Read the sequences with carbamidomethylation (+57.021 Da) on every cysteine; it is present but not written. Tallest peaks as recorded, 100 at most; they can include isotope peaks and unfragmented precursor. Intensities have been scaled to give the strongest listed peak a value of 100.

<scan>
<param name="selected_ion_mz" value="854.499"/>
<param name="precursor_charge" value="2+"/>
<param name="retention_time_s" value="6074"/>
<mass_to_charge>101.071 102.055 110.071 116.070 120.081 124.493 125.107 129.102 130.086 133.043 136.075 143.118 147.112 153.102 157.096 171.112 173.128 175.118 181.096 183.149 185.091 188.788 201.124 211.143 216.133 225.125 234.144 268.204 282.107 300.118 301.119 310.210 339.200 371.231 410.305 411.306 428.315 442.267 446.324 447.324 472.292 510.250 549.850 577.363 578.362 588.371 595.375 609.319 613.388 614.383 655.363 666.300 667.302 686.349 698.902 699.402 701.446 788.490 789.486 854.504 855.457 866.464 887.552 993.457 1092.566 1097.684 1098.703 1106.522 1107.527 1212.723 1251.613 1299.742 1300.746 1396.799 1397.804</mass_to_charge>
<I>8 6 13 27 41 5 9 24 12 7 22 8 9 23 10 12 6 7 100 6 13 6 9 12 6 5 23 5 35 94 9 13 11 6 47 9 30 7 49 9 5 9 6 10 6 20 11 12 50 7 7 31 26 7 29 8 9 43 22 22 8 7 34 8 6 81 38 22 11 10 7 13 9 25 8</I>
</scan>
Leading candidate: [+42.0106]-VGIPSDPLVSIGALISK
Estimated confidence: secure, 99%
Modifications: acetylation on the N-terminus; Molecular formula: C78H134N18O24; Monoisotopic mass: 1706.9818 Da; Explained intensity: 47%; Protein: 2-aminomuconic semialdehyde dehydrogenase (ALDH8A1, Q9H2A2); Protein's organism: Homo sapiens; Observed mass: 1706.983 Da; Residues whose order the peaks leave open: V1-I3, P7-L8, G12-I15
Explained peaks: 129.102 y1-H2O, 130.086 y1-NH3, 147.112 y1, 171.112 a2, 181.096 b2-H2O, 216.133 y2-H2O, 234.144 y2, 282.107 internal PSD-H2O, 300.118 internal PSD, 301.119 internal PSD isotope, 310.210 internal PLV, 510.250 internal PSDPL, 588.371 y6, 609.319 internal PSDPLV, 698.902 y14++, 699.402 y14++ isotope, 701.446 y7, 788.490 y8, 887.552 y9, 1097.684 y11, 1212.723 y12, 1299.742 y13, 1300.746 y13 isotope, 1396.799 y14, 1397.804 y14 isotope

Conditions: The sample under study is from Homo sapiens. The proteins had been digested by trypsin. Fragmentation = HCD.